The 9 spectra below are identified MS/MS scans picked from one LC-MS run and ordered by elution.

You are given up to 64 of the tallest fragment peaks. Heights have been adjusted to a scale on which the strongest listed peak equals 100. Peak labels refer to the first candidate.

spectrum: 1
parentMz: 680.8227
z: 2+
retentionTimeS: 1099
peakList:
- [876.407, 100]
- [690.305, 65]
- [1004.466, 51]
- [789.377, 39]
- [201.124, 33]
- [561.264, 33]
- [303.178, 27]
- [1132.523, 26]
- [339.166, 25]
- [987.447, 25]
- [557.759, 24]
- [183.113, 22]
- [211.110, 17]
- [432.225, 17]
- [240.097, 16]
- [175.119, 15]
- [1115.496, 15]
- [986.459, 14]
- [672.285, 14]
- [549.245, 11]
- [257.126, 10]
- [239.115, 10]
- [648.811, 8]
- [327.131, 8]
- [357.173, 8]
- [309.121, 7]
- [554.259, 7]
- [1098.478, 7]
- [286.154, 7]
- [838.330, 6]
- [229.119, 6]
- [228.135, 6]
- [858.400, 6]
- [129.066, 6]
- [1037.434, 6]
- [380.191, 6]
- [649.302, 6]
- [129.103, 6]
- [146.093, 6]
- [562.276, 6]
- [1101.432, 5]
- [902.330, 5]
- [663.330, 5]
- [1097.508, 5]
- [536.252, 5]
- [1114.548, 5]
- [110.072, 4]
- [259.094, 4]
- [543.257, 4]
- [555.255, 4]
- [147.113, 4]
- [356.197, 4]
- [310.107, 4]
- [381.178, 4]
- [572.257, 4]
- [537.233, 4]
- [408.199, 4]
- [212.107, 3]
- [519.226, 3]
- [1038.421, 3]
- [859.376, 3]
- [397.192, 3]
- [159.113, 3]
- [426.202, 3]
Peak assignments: y1 at 175.119, y2 at 303.178, y3 at 432.225, y4 at 561.264, y5 at 690.305, y6 at 789.377, y7 at 876.407, y8 at 1004.466, y9 at 1132.523, b2 at 229.119, b3 at 357.173, y2-NH3 at 286.154, y4-H2O at 543.257, y7-H2O at 858.400, y7-NH3 at 859.376, y8-H2O at 986.459, y8-NH3 at 987.447, y9-NH3 at 1115.496, y9-H2O^2 at 557.759, b2-H2O at 211.110, b3-H2O at 339.166, b5-H2O at 554.259, a2 at 201.124, internal VQ at 228.135, internal QQ at 257.126, internal EE at 259.094
Peptide: EVQQSVEEEQR
Reliability: confident, 99%
Modified residues: none; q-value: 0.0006

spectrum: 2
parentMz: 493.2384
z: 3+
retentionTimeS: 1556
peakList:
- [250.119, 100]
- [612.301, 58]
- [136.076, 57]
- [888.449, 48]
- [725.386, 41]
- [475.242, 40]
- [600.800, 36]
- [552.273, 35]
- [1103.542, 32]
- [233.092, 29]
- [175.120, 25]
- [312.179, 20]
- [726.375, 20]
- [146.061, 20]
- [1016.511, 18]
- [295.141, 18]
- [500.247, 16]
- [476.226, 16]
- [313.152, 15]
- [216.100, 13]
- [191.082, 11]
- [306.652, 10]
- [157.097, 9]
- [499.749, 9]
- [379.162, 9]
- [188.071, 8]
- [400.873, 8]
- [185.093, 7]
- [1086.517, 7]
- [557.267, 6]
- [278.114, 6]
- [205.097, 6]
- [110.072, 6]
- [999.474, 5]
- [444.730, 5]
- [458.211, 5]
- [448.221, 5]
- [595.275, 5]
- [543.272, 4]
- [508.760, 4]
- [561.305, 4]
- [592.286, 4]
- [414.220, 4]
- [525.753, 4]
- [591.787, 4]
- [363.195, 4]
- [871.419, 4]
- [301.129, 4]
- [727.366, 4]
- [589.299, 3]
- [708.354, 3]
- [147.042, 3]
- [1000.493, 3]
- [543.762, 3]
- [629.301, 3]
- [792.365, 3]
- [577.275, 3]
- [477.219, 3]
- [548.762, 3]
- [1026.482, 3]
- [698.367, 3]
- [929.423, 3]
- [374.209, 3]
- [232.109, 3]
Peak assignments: y1 at 175.120, y2 at 312.179, y3 at 475.242, y4 at 612.301, y4^2 at 306.652, y5 at 725.386, y5^2 at 363.195, y6 at 888.449, y6^2 at 444.730, y7 at 1016.511, y7^2 at 508.760, y8 at 1103.542, y8^2 at 552.273, y9^2 at 600.800, y9^3 at 400.873, b2 at 278.114, y3-NH3 at 458.211, y4-NH3 at 595.275, y5-NH3 at 708.354, y6-NH3 at 871.419, y7-NH3 at 999.474, y7-NH3^2 at 500.247, y8-NH3 at 1086.517, y8-H2O^2 at 543.272, y8-NH3^2 at 543.762, y9-NH3^2 at 592.286, a2 at 250.119, internal PS-CO at 157.097, internal PS at 185.093, internal SQ at 216.100, internal PSQ-H2O at 295.141, internal HY at 301.129, internal PSQ at 313.152, internal SQY at 379.162, internal YLHY at 577.275, internal PSQYL at 589.299, imm. H at 110.072, imm. Y at 136.076
Peptide: NYPSQYLHYHR
Reliability: confident, 99%
Modified residues: none; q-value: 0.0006

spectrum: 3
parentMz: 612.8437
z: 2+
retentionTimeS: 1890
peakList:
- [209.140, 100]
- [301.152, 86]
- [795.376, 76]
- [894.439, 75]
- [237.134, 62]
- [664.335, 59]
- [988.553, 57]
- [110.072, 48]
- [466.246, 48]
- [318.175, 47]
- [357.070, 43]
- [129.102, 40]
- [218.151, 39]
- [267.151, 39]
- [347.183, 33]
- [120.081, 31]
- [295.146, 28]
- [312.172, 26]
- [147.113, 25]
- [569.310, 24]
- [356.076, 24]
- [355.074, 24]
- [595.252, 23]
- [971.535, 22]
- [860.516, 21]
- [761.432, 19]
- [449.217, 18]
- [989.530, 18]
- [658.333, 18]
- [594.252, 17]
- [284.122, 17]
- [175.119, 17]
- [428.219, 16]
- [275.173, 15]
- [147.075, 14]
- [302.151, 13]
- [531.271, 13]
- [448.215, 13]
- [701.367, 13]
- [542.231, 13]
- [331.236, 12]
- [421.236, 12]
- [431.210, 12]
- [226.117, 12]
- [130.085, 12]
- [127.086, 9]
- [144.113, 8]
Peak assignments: y1 at 147.113, y2 at 218.151, y3 at 331.236, y7 at 761.432, y9 at 988.553, b2 at 237.134, b6 at 664.335, b7 at 795.376, b8 at 894.439, y1-H2O at 129.102, y1-NH3 at 130.085, y9-NH3 at 971.535, b3-H2O at 347.183, b9-H2O at 989.530, b10-NH3^2 at 531.271, a2 at 209.140, imm. H at 110.072
Peptide: HVQVAEMVIAK
Reliability: confident, 99%
Modified residues: none; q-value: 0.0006

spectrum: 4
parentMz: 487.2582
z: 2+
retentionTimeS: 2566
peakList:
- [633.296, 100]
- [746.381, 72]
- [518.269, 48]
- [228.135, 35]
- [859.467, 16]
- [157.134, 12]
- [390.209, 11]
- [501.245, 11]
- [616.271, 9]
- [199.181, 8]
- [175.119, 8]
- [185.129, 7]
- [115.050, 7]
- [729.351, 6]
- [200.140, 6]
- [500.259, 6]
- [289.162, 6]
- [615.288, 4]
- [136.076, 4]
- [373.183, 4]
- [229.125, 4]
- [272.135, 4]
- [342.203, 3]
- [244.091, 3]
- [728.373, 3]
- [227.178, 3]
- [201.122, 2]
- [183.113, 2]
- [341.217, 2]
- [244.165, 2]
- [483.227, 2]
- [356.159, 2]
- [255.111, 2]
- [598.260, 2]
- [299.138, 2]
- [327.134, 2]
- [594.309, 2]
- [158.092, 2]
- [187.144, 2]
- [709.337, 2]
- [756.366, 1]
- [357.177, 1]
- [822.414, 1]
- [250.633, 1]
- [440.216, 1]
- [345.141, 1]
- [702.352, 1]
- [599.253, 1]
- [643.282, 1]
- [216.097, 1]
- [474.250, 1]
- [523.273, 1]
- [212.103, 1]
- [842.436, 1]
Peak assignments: y1 at 175.119, y3 at 390.209, y4 at 518.269, y5 at 633.296, y6 at 746.381, y7 at 859.467, b2 at 228.135, b3 at 341.217, y1-NH3 at 158.092, y3-NH3 at 373.183, y4-H2O at 500.259, y4-NH3 at 501.245, y4-H2O^2 at 250.633, y5-H2O at 615.288, y5-NH3 at 616.271, y6-H2O at 728.373, y6-NH3 at 729.351, y7-NH3 at 842.436, a2 at 200.140, internal IL-CO at 199.181, internal QS at 216.097, internal IL at 227.178, internal DQ at 244.091, internal ILD at 342.203, internal LDQ at 357.177
Peptide: NILDQQSR
Reliability: confident, 99%
Modified residues: none; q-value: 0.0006

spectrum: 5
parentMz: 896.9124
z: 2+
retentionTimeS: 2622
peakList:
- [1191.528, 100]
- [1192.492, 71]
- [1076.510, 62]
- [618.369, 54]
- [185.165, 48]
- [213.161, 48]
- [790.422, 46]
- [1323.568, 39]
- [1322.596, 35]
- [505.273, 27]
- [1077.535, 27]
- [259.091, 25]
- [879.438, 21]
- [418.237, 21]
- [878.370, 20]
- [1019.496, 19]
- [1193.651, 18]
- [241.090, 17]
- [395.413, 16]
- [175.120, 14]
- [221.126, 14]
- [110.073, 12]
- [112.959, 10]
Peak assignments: y1 at 175.120, y4 at 418.237, y5 at 505.273, y6 at 618.369, y11 at 1076.510, y12 at 1191.528, b2 at 213.161, a2 at 185.165, internal EE at 259.091
Peptide: VLEEMDGNDGDISAATR
Reliability: fairly confident, 90%
Modified residues: none; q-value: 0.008

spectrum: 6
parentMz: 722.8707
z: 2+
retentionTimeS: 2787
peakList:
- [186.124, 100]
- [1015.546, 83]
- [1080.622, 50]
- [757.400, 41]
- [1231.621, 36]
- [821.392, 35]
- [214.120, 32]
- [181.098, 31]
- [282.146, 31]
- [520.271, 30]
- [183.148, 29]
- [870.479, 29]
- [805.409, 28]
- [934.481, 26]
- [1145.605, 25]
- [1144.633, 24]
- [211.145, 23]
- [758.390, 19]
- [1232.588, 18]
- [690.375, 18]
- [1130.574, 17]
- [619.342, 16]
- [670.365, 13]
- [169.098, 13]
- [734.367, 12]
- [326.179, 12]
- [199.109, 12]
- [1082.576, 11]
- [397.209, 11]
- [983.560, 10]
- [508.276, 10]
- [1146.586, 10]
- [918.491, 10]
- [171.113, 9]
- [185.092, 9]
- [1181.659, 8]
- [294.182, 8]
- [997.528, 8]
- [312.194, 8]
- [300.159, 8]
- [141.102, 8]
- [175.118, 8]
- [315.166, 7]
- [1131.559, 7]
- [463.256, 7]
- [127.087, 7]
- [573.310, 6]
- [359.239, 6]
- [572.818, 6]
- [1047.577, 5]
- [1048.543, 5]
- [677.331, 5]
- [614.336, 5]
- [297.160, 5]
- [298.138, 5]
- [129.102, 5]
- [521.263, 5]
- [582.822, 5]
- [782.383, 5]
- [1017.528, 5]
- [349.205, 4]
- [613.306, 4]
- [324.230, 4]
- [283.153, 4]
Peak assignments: y3 at 349.205, y4 at 463.256, y5 at 520.271, y6 at 619.342, y7 at 690.375, y8 at 805.409, y9 at 918.491, y10 at 1015.546, y10^2 at 508.276, y11 at 1130.574, y12 at 1231.621, b2 at 214.120, b3 at 315.166, y1-H2O at 129.102, y10-H2O at 997.528, b3-H2O at 297.160, b3-NH3 at 298.138, a2 at 186.124, internal LDA at 300.159, internal PLDA at 397.209
Peptide: NVTDPLDAVGNTTK
Reliability: confident, 99%
Modified residues: none; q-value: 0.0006

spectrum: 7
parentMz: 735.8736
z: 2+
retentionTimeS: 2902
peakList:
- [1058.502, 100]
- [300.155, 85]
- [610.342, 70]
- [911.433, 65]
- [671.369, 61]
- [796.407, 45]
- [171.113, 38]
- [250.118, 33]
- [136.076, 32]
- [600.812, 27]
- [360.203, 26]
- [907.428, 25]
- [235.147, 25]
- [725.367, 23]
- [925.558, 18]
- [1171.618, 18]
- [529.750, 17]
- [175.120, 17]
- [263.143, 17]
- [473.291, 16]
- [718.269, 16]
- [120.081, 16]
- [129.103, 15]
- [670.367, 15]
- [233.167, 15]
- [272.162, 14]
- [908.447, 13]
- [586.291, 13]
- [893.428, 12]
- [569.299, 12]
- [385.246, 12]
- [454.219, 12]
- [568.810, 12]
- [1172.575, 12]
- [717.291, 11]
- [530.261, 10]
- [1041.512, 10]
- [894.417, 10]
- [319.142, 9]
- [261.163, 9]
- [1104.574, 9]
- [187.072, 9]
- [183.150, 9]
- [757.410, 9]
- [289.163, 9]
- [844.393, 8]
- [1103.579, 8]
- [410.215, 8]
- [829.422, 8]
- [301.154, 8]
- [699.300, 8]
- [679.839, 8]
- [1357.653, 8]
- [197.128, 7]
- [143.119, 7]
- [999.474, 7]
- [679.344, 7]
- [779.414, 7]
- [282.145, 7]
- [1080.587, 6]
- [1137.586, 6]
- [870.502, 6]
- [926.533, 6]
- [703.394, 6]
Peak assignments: y1 at 175.120, y2 at 289.163, y3 at 360.203, y5 at 610.342, y6 at 725.367, y7 at 796.407, y8 at 911.433, y9 at 1058.502, y9^2 at 529.750, y10^2 at 586.291, y12 at 1357.653, b2 at 171.113, b3 at 300.155, y8-H2O at 893.428, y8-NH3 at 894.417, b3-H2O at 282.145, a2 at 143.119, a3 at 272.162, internal GE at 187.072, internal IF-CO at 233.167, internal IF at 261.163, imm. F at 120.081
Peptide: LGEIFDADHIANR
Reliability: confident, 99%
Modified residues: none; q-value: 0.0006

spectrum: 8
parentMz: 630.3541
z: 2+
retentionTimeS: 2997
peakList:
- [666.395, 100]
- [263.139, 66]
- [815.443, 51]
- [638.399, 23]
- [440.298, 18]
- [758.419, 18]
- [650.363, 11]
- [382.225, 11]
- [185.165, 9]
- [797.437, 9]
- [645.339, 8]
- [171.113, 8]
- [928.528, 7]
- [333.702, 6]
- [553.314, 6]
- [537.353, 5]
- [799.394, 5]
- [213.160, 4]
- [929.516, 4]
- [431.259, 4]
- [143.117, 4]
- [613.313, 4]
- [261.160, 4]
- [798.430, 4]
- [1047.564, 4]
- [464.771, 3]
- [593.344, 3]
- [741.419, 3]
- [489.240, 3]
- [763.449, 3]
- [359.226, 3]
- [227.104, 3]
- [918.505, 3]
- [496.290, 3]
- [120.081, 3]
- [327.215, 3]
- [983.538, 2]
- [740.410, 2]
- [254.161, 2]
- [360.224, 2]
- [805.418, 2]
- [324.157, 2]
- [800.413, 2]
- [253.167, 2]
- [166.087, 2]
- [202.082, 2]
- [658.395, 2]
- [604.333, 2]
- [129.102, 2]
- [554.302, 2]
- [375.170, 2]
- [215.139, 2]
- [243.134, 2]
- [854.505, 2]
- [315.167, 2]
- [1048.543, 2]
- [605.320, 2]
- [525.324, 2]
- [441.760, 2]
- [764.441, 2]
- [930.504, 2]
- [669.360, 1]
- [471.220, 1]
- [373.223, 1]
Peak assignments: y2 at 261.160, y3 at 360.224, y4 at 431.259, y6 at 658.395, y7 at 805.418, y8 at 918.505, y9 at 1047.564, b2 at 213.160, y1-H2O at 129.102, y8-CH4SO at 854.505, a2 at 185.165
Peptide: VLELM[+15.9949]NIAVNK
Reliability: fairly confident, 90%
Modified residues: oxidation on M5; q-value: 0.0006

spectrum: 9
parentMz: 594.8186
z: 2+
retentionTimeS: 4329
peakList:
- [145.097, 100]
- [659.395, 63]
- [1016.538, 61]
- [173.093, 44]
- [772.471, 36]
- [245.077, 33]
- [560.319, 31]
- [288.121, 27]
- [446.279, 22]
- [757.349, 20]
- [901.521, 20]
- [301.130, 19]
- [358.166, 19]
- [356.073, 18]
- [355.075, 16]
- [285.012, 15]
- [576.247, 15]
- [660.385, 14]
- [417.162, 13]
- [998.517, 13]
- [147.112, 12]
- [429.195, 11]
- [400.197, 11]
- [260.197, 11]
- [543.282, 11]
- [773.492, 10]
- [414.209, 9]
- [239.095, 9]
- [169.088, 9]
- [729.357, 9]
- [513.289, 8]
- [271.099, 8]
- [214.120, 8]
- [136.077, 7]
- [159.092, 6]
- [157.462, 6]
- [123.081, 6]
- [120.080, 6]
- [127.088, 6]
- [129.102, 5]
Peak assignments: y1 at 147.112, y2 at 260.197, y3 at 446.279, y4 at 560.319, y5 at 659.395, y6 at 772.471, y7 at 901.521, y8 at 1016.538, b2 at 173.093, b3 at 288.121, b4 at 417.162, y1-H2O at 129.102, y4-NH3 at 543.282, y8-H2O at 998.517, a2 at 145.097, internal VN at 214.120, internal DE at 245.077, internal NW at 301.130, internal VNW at 400.197, imm. W at 159.092
Peptide: TADEIVNWLK
Reliability: confident, 99%
Modified residues: none; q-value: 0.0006

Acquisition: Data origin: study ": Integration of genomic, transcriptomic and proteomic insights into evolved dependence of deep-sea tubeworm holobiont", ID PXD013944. Trophosome proteins extracted, separated by SDS-PAGE, in-gel trypsin digested; LC-MS/MS on LTQ Orbitrap; Mascot search against host and symbiont databases, emPAI quantitation. Experimental condition: organism: Paraescarpia echinospica with endosymbiont; material: trophosome; setting: deep-sea cold seep. The digesting enzyme was trypsin. The instrument was LTQ Orbitrap.